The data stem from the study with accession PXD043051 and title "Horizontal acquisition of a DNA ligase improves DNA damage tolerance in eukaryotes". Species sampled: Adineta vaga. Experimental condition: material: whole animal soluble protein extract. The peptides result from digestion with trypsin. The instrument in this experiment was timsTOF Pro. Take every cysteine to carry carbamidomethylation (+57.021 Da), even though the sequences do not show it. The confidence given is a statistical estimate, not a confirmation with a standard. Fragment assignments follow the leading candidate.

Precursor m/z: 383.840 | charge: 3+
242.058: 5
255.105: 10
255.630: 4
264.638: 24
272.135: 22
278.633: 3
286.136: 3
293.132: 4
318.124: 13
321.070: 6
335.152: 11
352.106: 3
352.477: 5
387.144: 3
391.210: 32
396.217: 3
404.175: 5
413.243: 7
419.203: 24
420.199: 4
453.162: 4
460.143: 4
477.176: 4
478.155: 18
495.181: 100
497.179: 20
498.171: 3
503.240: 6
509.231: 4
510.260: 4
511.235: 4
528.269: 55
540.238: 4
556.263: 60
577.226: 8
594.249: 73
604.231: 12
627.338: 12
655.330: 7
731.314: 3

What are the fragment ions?
335.152,y2
495.181,y3
594.249,y4
731.314,y5
272.135,b2
419.203,b3
556.263,b4
278.633,b4^2+
655.330,b5
318.124,y2-NH3
478.155,y3-NH3
577.226,y4-NH3
509.231,y7-NH3^2+
255.105,b2-NH3
391.210,a3
528.269,a4
627.338,a5
321.070,CC internal

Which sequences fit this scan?
DRFHVCCR
Est. probability: 99%
Other candidates: none in contention